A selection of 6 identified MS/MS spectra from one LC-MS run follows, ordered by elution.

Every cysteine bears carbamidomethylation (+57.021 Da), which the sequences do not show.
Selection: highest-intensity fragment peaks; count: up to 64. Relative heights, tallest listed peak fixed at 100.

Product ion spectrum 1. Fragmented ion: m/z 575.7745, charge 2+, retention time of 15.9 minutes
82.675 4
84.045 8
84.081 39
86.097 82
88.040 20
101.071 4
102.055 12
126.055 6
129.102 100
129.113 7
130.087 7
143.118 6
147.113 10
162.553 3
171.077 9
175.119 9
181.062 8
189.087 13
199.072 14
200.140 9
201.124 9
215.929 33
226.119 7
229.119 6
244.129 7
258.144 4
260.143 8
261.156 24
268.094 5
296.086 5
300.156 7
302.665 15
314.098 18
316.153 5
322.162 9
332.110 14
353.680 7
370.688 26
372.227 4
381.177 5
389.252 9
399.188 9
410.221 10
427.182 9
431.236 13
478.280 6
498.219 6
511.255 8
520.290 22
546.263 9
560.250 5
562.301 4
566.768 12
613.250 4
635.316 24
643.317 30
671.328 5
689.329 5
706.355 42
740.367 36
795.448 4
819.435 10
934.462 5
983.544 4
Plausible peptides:
1. ESDLADMKNK, high, 99%
Elemental formula: C46H79N13O19S; Theoretical neutral mass: 1149.5336 Da; Measured neutral mass: 1149.534 Da; Order not shown by the fragments: none
Ion assignments:
82.675 4 ?
84.045 8 imm. E-18
84.081 39 imm. K-17
86.097 82 imm. L/I
88.040 20 imm. D
101.071 4 ?
102.055 12 a1
126.055 6 ?
129.102 100 y1-18
129.113 7 ?
130.087 7 y1-17
143.118 6 ?
147.113 10 y1
162.553 3 ?
171.077 9 ?
175.119 9 ?
181.062 8 ?
189.087 13 a2
199.072 14 b2-18
200.140 9 ?
201.124 9 int(DL-28)
215.929 33 ?
226.119 7 ?
229.119 6 int(DL)
244.129 7 y2-17
258.144 4 ?
260.143 8 int(MK)
261.156 24 y2
268.094 5 ?
296.086 5 ?
300.156 7 int(DLA)
302.665 15 ?
314.098 18 b3-18
316.153 5 ?
322.162 9 ?
332.110 14 b3
353.680 7 y6^2
370.688 26 ?
372.227 4 y3-17
381.177 5 ?
389.252 9 y3
399.188 9 ?
410.221 10 y7^2
427.182 9 b4-18
431.236 13 ?
478.280 6 ?
498.219 6 b5-18
511.255 8 y9^2
520.290 22 y4
546.263 9 ?
560.250 5 ?
562.301 4 ?
566.768 12 prec-18^2
613.250 4 b6-18
635.316 24 y5
643.317 30 ?
671.328 5 ?
689.329 5 y6-17
706.355 42 y6
740.367 36 ?
795.448 4 ?
819.435 10 y7
934.462 5 y8
983.544 4 ?
Another precursor seems to contribute: AKIQDKEGIPPDQQR [z=3] - 175.12 is y1, 200.14 is b2, 431.24 is y3, 546.26 is y4, 643.32 is y5, 740.37 is y6

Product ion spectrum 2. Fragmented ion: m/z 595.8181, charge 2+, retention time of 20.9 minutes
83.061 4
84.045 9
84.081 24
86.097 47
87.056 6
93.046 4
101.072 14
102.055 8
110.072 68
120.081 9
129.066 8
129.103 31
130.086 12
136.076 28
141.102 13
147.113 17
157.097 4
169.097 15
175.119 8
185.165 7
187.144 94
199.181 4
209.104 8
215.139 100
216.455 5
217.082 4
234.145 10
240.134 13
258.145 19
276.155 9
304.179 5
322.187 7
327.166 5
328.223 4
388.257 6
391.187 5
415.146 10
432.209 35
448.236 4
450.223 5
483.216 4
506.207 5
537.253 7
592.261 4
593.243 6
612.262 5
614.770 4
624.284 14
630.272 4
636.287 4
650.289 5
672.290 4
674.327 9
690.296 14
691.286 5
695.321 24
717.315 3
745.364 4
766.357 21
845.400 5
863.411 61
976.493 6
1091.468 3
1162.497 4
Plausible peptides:
1. TLLPAASSSESK, high, 99%
Elemental formula: C50H87N13O20; Theoretical neutral mass: 1189.6190 Da; Measured neutral mass: 1189.622 Da; Order not shown by the fragments: T1-L2, S9-E10
Ion assignments:
83.061 4 ?
84.045 9 imm. E-18
84.081 24 imm. K-17
86.097 47 imm. L/I
87.056 6 ?
93.046 4 ?
101.072 14 ?
102.055 8 imm. E
110.072 68 ?
120.081 9 ?
129.066 8 ?
129.103 31 y1-18
130.086 12 y1-17
136.076 28 ?
141.102 13 int(PA-28)
147.113 17 y1
157.097 4 ?
169.097 15 int(PA)
175.119 8 ?
185.165 7 ?
187.144 94 a2
199.181 4 ?
209.104 8 ?
215.139 100 b2
216.455 5 ?
217.082 4 int(SE)
234.145 10 y2
240.134 13 int(PAA)
258.145 19 ?
276.155 9 ?
304.179 5 ?
322.187 7 ?
327.166 5 int(PAAS)
328.223 4 b3
388.257 6 ?
391.187 5 ?
415.146 10 ?
432.209 35 y9^2
448.236 4 ?
450.223 5 y4
483.216 4 ?
506.207 5 ?
537.253 7 y5
592.261 4 ?
593.243 6 ?
612.262 5 ?
614.770 4 ?
624.284 14 y6
630.272 4 ?
636.287 4 ?
650.289 5 ?
672.290 4 ?
674.327 9 ?
690.296 14 ?
691.286 5 ?
695.321 24 y7
717.315 3 ?
745.364 4 ?
766.357 21 y8
845.400 5 y9-18
863.411 61 y9
976.493 6 y10
1091.468 3 ?
1162.497 4 ?
Another precursor seems to contribute: AGYRPEASESNHLYNPSDDEK [z=4] - 129.07 is b2, 276.16 is y2, 506.21 is y4, 593.24 is y5, 674.33 is b6, 690.30 is y6, 745.36 is b7

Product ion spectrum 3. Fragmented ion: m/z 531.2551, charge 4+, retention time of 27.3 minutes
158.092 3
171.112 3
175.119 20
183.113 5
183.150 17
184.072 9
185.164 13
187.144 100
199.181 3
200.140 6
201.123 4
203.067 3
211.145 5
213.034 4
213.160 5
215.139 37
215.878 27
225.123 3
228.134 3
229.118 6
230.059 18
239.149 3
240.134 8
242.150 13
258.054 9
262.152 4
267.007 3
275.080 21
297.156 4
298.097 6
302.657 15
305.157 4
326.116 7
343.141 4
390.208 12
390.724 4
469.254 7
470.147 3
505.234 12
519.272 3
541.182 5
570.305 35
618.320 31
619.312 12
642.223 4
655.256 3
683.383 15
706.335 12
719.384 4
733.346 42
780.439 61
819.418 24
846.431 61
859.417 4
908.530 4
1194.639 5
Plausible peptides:
1. CNIGDCHATGQKPITFFR, fairly high, 90%
Elemental formula: C91H140N28O27S2; Theoretical neutral mass: 2120.9884 Da; Measured neutral mass: 2120.991 Da; Order not shown by the fragments: C1-N2, I3-Q11
Ion assignments:
158.092 3 y1-17
171.112 3 ?
175.119 20 y1
183.113 5 ?
183.150 17 ?
184.072 9 ?
185.164 13 ?
187.144 100 ?
199.181 3 ?
200.140 6 ?
201.123 4 ?
203.067 3 ?
211.145 5 ?
213.034 4 ?
213.160 5 ?
215.139 37 ?
215.878 27 ?
225.123 3 ?
228.134 3 ?
229.118 6 ?
230.059 18 ?
239.149 3 ?
240.134 8 ?
242.150 13 ?
258.054 9 b2-17
262.152 4 ?
267.007 3 ?
275.080 21 b2
297.156 4 ?
298.097 6 ?
302.657 15 ?
305.157 4 y2-17
326.116 7 ?
343.141 4 ?
390.208 12 ?
390.724 4 y6^2
469.254 7 y3
470.147 3 int(GDCH)
505.234 12 ?
519.272 3 ?
541.182 5 ?
570.305 35 y4
618.320 31 ?
619.312 12 ?
642.223 4 ?
655.256 3 ?
683.383 15 y5
706.335 12 ?
719.384 4 ?
733.346 42 ?
780.439 61 y6
819.418 24 ?
846.431 61 ?
859.417 4 y15-17^2
908.530 4 y7
1194.639 5 ?

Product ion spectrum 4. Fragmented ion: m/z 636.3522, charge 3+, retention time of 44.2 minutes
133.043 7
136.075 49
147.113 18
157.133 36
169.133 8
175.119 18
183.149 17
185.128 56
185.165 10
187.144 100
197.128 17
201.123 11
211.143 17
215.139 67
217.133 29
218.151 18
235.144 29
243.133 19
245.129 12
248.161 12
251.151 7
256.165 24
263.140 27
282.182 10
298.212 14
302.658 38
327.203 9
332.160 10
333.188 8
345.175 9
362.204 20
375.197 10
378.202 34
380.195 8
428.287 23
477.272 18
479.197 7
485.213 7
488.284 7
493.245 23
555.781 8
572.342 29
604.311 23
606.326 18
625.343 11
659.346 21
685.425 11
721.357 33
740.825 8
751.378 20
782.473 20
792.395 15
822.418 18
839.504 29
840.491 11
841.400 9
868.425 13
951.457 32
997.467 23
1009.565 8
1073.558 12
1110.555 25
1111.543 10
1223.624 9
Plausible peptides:
1. TLYVIPFSM(ox)GPIGSPLAK, high, 99%
Elemental formula: C90H143N19O24S; Theoretical neutral mass: 1906.0274 Da; Measured neutral mass: 1906.035 Da; Order not shown by the fragments: T1-L2, P6-F7, S8-M9, G13-S14, P15-L16
Ion assignments:
133.043 7 ?
136.075 49 imm. Y
147.113 18 y1
157.133 36 ?
169.133 8 ?
175.119 18 ?
183.149 17 ?
185.128 56 ?
185.165 10 ?
187.144 100 a2
197.128 17 b2-18
201.123 11 y2-17
211.143 17 ?
215.139 67 b2
217.133 29 ?
218.151 18 y2
235.144 29 ?
243.133 19 ?
245.129 12 ?
248.161 12 ?
251.151 7 ?
256.165 24 ?
263.140 27 ?
282.182 10 int(PLA)
298.212 14 ?
302.658 38 ?
327.203 9 ?
332.160 10 int(PFS)
333.188 8 ?
345.175 9 ?
362.204 20 ?
375.197 10 ?
378.202 34 b3
380.195 8 ?
428.287 23 y4
477.272 18 b4
479.197 7 int(PFSM(ox))
485.213 7 ?
488.284 7 ?
493.245 23 ?
555.781 8 ?
572.342 29 y6
604.311 23 ?
606.326 18 ?
625.343 11 ?
659.346 21 y13^2
685.425 11 y7
721.357 33 ?
740.825 8 ?
751.378 20 ?
782.473 20 y8
792.395 15 ?
822.418 18 ?
839.504 29 y9
840.491 11 ?
841.400 9 ?
868.425 13 ?
951.457 32 ?
997.467 23 ?
1009.565 8 y11-64
1073.558 12 y11
1110.555 25 ?
1111.543 10 ?
1223.624 9 ?
Another precursor seems to contribute: IALAALEILENEHLAER [z=3] - 175.12 is y1, 185.13 is b2, 298.21 is b3, 375.20 is y3, 488.28 is y4, 625.34 is y5, 868.43 is y7, 997.47 is y8, 1110.56 is y9

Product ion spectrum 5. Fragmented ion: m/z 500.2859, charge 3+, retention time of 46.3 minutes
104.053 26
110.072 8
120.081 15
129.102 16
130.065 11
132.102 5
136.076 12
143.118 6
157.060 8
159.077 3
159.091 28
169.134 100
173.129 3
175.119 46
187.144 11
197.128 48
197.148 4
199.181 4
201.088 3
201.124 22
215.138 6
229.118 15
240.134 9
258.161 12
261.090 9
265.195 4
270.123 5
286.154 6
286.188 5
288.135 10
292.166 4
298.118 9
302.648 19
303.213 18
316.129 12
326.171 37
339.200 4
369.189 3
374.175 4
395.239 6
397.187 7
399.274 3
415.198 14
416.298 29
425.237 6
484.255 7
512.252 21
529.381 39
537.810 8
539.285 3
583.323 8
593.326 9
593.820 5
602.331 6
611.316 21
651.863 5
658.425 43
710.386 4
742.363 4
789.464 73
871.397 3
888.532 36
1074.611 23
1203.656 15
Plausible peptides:
1. VPVEWVMELLKR, high, 99%
Elemental formula: C70H115N17O17S; Theoretical neutral mass: 1497.8378 Da; Measured neutral mass: 1497.836 Da; Order not shown by the fragments: V1-P2
Ion assignments:
104.053 26 imm. M
110.072 8 ?
120.081 15 ?
129.102 16 ?
130.065 11 ?
132.102 5 ?
136.076 12 ?
143.118 6 ?
157.060 8 ?
159.077 3 ?
159.091 28 imm. W
169.134 100 a2
173.129 3 ?
175.119 46 y1
187.144 11 ?
197.128 48 b2
197.148 4 ?
199.181 4 ?
201.088 3 ?
201.124 22 int(VE-28)
215.138 6 ?
229.118 15 int(VE)
240.134 9 ?
258.161 12 int(WV-28)
261.090 9 int(ME)
265.195 4 y4^2
270.123 5 ?
286.154 6 int(WV)
286.188 5 y2-17
288.135 10 int(EW-28)
292.166 4 ?
298.118 9 int(EW-18)
302.648 19 ?
303.213 18 y2
316.129 12 int(EW)
326.171 37 int(PVE)
339.200 4 ?
369.189 3 ?
374.175 4 int(MEL)
395.239 6 y6^2
397.187 7 int(VEW-18)
399.274 3 y3-17
415.198 14 int(VEW)
416.298 29 y3
425.237 6 b4
484.255 7 ?
512.252 21 int(PVEW)
529.381 39 y4
537.810 8 y8^2
539.285 3 ?
583.323 8 a5
593.326 9 y9-18^2
593.820 5 y9-17^2
602.331 6 y9^2
611.316 21 b5
651.863 5 y10^2
658.425 43 y5
710.386 4 b6
742.363 4 int(PVEWVM)
789.464 73 y6
871.397 3 ?
888.532 36 y7
1074.611 23 y8
1203.656 15 y9

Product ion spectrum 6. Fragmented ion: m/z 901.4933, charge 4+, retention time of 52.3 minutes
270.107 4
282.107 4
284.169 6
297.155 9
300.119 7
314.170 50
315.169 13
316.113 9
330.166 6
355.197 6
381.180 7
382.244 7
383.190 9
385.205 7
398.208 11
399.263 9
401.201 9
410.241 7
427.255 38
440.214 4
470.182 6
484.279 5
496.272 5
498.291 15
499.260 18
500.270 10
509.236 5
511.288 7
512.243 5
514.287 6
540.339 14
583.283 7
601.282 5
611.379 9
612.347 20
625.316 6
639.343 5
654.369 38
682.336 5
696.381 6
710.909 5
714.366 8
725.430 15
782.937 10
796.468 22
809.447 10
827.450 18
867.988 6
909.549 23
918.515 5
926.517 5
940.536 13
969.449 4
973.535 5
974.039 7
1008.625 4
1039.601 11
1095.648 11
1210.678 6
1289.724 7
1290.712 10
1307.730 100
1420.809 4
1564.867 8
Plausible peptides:
1. IAELIASELVADEATLQTGIGSIPDSVLALLTNHK, high, 99%
Elemental formula: C159H268N40O54; Theoretical neutral mass: 3601.9455 Da; Measured neutral mass: 3601.944 Da; Order not shown by the fragments: I1-E3, S7-E8, A11-Q17, G19-I20, G21-S22, T32-N33, H34-K35
Ion assignments:
270.107 4 ?
282.107 4 int(PDS-18)
284.169 6 y2
297.155 9 ?
300.119 7 int(PDS)
314.170 50 b3
315.169 13 ?
316.113 9 int(ADE)
330.166 6 int(SEL)
355.197 6 int(GSIP)
381.180 7 ?
382.244 7 ?
383.190 9 ?
385.205 7 ?
398.208 11 ?
399.263 9 ?
401.201 9 int(IASE)
410.241 7 ?
427.255 38 b4
440.214 4 ?
470.182 6 ?
484.279 5 ?
496.272 5 ?
498.291 15 ?
499.260 18 y4
500.270 10 ?
509.236 5 ?
511.288 7 ?
512.243 5 ?
514.287 6 ?
540.339 14 b5
583.283 7 ?
601.282 5 ?
611.379 9 b6
612.347 20 y5
625.316 6 ?
639.343 5 ?
654.369 38 y12^2
682.336 5 ?
696.381 6 ?
710.909 5 y13^2
714.366 8 ?
725.430 15 y6
782.937 10 y15^2
796.468 22 y7
809.447 10 b8-18
827.450 18 b8
867.988 6 y17^2
909.549 23 y8
918.515 5 y18^2
926.517 5 ?
940.536 13 b9
969.449 4 ?
973.535 5 y19-18^2
974.039 7 y19-17^2
1008.625 4 y9
1039.601 11 b10
1095.648 11 y10
1210.678 6 y11
1289.724 7 y12-18
1290.712 10 y12-17
1307.730 100 y12
1420.809 4 y13
1564.867 8 y15

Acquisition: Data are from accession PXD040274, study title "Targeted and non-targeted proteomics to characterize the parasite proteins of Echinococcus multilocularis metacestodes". The sample was obtained from Echinococcus multilocularis. Experimental condition: material: metacestode vesicle tissue; method: nanoLC C18, Q Exactive, data-dependent label-free. Cleavage enzyme: trypsin. The spectra were recorded with HCD fragmentation.